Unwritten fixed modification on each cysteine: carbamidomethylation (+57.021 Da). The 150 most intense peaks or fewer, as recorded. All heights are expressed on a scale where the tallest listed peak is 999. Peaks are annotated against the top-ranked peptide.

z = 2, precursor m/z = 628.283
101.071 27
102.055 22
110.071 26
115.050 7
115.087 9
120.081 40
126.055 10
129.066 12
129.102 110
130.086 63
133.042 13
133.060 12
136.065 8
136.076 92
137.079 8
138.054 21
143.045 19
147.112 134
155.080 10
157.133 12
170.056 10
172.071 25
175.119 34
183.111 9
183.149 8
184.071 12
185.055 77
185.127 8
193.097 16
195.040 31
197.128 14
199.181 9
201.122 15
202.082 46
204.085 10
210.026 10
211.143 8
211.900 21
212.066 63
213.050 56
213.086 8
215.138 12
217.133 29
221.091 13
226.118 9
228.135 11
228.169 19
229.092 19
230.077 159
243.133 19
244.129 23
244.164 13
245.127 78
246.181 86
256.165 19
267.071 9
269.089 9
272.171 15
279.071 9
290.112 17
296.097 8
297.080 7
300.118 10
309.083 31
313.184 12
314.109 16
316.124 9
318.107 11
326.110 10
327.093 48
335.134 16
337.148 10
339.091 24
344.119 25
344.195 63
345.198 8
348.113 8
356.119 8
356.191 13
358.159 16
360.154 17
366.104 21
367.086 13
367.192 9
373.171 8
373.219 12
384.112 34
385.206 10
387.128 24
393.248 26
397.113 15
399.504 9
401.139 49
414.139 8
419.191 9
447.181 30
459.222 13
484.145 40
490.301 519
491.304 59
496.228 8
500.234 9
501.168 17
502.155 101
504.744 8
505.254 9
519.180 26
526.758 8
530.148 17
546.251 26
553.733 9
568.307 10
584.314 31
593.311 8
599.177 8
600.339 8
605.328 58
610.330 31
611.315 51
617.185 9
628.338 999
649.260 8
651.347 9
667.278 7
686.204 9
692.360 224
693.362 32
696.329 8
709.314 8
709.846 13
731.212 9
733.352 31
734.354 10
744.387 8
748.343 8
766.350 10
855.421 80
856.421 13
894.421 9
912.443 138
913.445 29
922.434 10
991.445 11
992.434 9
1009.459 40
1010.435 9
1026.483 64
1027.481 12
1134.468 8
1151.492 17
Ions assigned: 147.112 -> y1, 246.181 -> y2, 393.248 -> y3, 490.301 -> y4, 605.328 -> y5, 692.360 -> y6, 855.421 -> y7, 912.443 -> y8, 1026.483 -> y9, 230.077 -> b2, 344.119 -> b3, 401.139 -> b4, 129.102 -> y1-H2O, 130.086 -> y1-NH3, 228.169 -> y2-H2O, 1009.459 -> y9-NH3, 504.744 -> y9-H2O^2, 212.066 -> b2-H2O, 213.050 -> b2-NH3, 326.110 -> b3-H2O, 327.093 -> b3-NH3, 384.112 -> b4-NH3, 202.082 -> a2, 316.124 -> a3, 172.071 -> internal-NG, 193.097 -> internal-GY-CO, 213.086 -> internal-DP, 217.133 -> internal-PF-CO, 221.091 -> internal-GY, 229.092 -> internal-NN, 245.127 -> internal-PF, 300.118 -> internal-SDP, 335.134 -> internal-NGY, 344.195 -> internal-PFV, 360.154 -> internal-DPF, 447.181 -> internal-SDPF, 459.222 -> internal-DPFV, 120.081 -> immonium F, 136.076 -> immonium Y, 137.079 -> immonium Y isotope, 345.198 -> internal-PFV isotope, 491.304 -> y4 isotope, 505.254 -> y9-H2O^2 isotope, 693.362 -> y6 isotope, 856.421 -> y7 isotope, 913.445 -> y8 isotope, 1027.481 -> y9 isotope
Candidate peptides: {"DNNGYSDPFVK": "confident"}
Explained intensity: 51%; Cleavages seen: 9 of 10; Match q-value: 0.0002; Measured neutral mass: 1254.551 Da; Order taken from the database: D1-N2

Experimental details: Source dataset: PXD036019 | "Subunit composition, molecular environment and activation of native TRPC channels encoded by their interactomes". Organisms in this study: Mus musculus and Rattus norvegicus. Recorded for this sample: material: brain plasma membrane-enriched fraction; genotype: TRPC1 knockout; treatment: affinity purification with anti-TRPC1 antibodies (1A+1B); extract: solubilised in ComplexioLyte CL-91. Proteins were proteolysed with trypsin.